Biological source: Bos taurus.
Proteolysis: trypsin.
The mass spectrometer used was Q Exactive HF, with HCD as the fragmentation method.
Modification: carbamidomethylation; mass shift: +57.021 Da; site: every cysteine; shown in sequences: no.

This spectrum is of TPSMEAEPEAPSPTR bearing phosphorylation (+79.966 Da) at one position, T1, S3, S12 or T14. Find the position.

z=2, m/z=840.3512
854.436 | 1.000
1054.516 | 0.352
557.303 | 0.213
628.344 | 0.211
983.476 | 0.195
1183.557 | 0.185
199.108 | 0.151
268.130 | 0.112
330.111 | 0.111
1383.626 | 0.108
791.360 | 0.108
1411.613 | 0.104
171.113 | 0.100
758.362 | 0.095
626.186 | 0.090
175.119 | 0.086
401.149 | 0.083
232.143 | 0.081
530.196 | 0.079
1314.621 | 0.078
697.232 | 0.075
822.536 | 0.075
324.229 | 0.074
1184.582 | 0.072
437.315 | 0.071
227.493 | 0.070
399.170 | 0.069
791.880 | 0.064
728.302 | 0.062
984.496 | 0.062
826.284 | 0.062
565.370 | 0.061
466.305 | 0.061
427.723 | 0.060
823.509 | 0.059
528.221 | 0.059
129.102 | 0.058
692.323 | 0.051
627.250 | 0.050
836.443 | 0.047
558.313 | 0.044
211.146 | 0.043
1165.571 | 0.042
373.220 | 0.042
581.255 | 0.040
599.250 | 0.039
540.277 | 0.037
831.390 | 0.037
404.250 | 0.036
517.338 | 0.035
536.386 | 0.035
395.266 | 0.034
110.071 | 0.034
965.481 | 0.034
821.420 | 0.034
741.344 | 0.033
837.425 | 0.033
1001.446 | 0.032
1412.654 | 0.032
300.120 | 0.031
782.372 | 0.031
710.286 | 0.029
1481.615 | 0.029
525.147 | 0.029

The evidence from b2 at 199.108 and y13 at 1481.615 fits S3 and not T1. With the modification on S3 there is a fit to y5 at 557.303, y8 at 854.436 and y10 at 1054.516; with it on S12 there is not. The ions y5 at 557.303, y8 at 854.436 and y10 at 1054.516 fit S3 and not T14. The modified site is S3, giving TPS(ph)MEAEPEAPSPTR.

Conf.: 0.99
Assigned peaks:
  854.436 y8
  1054.516 y10
  557.303 y5
  628.344 y6
  983.476 y9
  1183.557 y11
  199.108 b2
  268.130 b3-H3PO4
  1383.626 y13-H3PO4
  791.360 precursor-H3PO4++
  171.113 a2
  626.186 b5
  175.119 y1
  1314.621 y12
  697.232 b6
  399.170 b4-H3PO4
  728.302 b7-H3PO4
  826.284 b7
  427.723 y8++
  528.221 b5-H3PO4
  692.323 y13-H3PO4++
  1165.571 y11-H2O
  373.220 y3
  599.250 b6-H3PO4
  540.277 y5-NH3
  965.481 y9-H2O
  837.425 y8-NH3
  1481.615 y13